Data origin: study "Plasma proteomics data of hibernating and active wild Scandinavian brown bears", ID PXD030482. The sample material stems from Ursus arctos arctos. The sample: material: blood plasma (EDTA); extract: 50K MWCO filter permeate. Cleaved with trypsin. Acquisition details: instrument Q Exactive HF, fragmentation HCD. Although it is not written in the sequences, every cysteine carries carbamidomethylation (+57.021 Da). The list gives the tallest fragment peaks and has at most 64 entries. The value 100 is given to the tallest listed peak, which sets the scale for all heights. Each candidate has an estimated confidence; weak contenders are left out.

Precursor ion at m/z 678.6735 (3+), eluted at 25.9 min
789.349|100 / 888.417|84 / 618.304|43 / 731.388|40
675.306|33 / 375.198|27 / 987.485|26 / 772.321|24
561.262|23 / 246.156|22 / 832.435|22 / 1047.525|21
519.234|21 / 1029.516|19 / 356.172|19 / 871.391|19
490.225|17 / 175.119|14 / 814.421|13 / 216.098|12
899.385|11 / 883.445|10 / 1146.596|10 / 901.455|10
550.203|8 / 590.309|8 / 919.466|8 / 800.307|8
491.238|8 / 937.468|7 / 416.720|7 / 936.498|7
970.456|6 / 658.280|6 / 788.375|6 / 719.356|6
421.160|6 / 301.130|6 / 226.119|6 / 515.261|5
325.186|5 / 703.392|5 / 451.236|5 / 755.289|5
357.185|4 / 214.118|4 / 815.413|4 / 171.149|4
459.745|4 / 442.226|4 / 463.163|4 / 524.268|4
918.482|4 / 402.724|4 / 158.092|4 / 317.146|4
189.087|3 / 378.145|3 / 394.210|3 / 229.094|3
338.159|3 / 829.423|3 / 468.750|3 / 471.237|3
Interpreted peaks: y7 (789.349); y8 (888.417); b5 (618.304); b6 (731.388); y6 (675.306); y3 (375.198); y9 (987.485); y7-NH3 (772.321); y5 (561.262); y2 (246.156); b7 (832.435); b9 (1047.525); b4 (519.234); b9-H2O (1029.516); b3 (356.172); y8-NH3 (871.391); y4 (490.225); y1 (175.119); b7-H2O (814.421); int(SQ) (216.098); b10 (1146.596); b8-H2O (901.455); a5 (590.309); b8 (919.466); a4 (491.238); b7++ (416.720); y9-NH3 (970.456); y6-NH3 (658.280); int(HY) (301.130); b9-H2O++ (515.261); a6 (703.392); b8-H2O++ (451.236); y3-H2O (357.185); int(VN) (214.118); b9++ (524.268); y1-NH3 (158.092); int(TSQ) (317.146); int(TS) (189.087); int(NN) (229.094); y6++ (338.159); int(AHYV) (471.237)
Best hit: FAHYVITSQVVNNADEAR
Probability: 0.99
Mods: none
Formula: C89H136N26O29
Theoretical neutral mass: 2032.9967 Da
Precursor mass error: +1.0 ppm
Matched intensity: 85%
Bonds covered: 15 of 17
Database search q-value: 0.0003
Measured neutral mass: 2032.999 Da
Order taken from the database: F1-H3